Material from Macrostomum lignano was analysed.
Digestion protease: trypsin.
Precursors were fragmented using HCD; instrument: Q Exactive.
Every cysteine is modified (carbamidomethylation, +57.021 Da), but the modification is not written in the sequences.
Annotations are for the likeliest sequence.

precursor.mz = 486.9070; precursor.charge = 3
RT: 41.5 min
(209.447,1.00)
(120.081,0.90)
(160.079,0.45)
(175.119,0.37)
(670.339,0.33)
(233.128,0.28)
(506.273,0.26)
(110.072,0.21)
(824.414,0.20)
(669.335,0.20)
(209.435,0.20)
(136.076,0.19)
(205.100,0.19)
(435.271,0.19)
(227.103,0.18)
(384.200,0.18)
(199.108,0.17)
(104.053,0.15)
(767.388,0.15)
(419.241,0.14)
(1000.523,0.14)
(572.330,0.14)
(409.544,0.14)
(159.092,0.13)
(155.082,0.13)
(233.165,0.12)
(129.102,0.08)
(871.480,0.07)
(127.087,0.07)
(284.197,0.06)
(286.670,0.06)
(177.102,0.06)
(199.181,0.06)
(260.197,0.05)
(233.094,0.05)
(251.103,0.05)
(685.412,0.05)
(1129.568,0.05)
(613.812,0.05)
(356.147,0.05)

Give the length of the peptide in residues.
Its length is 12 residues.

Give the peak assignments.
{"175.119": "y1", "435.271": "y3", "572.330": "y4", "286.670": "y4++", "685.412": "y5", "871.480": "y7", "1000.523": "y8", "1129.568": "y9", "613.812": "y10++", "409.544": "y10+++", "233.094": "b2", "205.100": "a2", "356.147": "internal PEE", "104.053": "Imm-M", "110.072": "Imm-H", "120.081": "Imm-F"}

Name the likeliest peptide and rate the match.
MTPEEADLHFLR
Confidence: 0.99